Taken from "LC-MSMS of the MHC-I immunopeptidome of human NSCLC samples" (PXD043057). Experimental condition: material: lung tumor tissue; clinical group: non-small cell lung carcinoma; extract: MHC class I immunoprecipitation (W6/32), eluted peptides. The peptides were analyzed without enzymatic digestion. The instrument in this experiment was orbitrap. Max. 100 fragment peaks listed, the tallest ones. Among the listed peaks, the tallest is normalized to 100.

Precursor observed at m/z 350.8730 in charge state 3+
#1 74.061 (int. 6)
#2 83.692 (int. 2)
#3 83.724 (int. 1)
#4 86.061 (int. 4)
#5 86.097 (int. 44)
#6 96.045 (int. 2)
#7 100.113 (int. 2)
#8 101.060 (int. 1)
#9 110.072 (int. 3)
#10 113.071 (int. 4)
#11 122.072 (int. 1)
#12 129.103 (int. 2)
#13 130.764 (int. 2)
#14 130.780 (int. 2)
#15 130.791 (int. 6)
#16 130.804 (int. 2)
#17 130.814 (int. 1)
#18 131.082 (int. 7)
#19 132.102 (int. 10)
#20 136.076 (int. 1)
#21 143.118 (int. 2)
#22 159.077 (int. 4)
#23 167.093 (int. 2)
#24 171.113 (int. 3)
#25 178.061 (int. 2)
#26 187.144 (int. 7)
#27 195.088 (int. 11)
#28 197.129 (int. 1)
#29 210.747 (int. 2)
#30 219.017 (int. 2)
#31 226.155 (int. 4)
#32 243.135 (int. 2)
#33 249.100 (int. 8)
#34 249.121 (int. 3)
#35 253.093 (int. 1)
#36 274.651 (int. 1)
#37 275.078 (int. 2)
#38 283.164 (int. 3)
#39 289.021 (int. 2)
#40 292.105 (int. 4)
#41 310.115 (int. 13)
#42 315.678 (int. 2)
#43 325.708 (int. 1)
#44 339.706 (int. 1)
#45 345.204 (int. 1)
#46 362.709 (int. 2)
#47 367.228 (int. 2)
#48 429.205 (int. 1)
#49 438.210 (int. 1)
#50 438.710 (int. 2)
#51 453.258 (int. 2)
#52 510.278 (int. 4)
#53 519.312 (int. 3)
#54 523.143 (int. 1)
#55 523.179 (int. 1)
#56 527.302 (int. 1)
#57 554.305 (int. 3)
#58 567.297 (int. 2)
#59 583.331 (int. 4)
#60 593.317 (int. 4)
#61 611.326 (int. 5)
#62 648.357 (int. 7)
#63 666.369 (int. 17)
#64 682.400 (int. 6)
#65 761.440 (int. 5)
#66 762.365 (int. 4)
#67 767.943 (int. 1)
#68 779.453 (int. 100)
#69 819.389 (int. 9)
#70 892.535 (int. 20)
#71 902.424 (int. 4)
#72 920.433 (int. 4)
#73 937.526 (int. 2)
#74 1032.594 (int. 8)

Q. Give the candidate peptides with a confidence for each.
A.
1. GTIPKRHEL, 99%

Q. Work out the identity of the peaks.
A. 779.453 is y6 | 86.097 is L/I immonium | 892.535 is y7 | 132.102 is y1 | 648.357 is int(PKRHE) | 131.082 is a2 | 682.400 is y5 | 74.061 is T immonium | 761.440 is y6-H2O | 159.077 is b2 | 226.155 is int(PK) | 554.305 is y4 | 110.072 is H immonium | 519.312 is int(PKRH) | 243.135 is y2-H2O

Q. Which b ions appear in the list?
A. b2.

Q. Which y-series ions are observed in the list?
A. y1, y4, y5, y6 and y7.